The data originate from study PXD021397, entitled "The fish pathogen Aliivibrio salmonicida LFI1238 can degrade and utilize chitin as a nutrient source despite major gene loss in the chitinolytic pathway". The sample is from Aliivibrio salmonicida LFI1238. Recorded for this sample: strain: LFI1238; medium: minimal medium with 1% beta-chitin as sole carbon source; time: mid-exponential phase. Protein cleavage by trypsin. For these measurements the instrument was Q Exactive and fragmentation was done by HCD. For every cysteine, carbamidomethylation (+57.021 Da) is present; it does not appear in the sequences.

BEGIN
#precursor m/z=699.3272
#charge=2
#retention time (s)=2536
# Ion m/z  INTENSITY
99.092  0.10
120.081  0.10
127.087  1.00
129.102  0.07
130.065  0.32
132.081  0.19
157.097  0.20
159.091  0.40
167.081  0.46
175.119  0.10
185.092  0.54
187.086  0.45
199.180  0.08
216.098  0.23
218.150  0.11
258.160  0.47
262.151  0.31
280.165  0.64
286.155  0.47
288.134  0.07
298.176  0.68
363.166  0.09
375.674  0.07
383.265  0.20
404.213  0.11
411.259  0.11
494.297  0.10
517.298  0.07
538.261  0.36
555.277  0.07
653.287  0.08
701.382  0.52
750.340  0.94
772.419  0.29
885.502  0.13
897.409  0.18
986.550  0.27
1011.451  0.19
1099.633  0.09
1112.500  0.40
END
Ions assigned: 120.081 = imm. F; 159.091 = imm. W; 175.119 = y1; 258.160 = a2; 262.151 = y2; 286.155 = b2; 363.166 = int. TNF; 375.674 = y6²⁺; 538.261 = y4; 653.287 = y5; 750.340 = y6; 897.409 = y7; 1011.451 = y8; 1112.500 = y9
Rank 1: VWTNFPDFESR 0.99
Chemical formula: C65H88N16O19; Calculated mass: 1396.6412 Da; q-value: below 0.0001; Neutral mass: 1396.640 Da; Residues the ladder does not order: V1-W2, F8-E9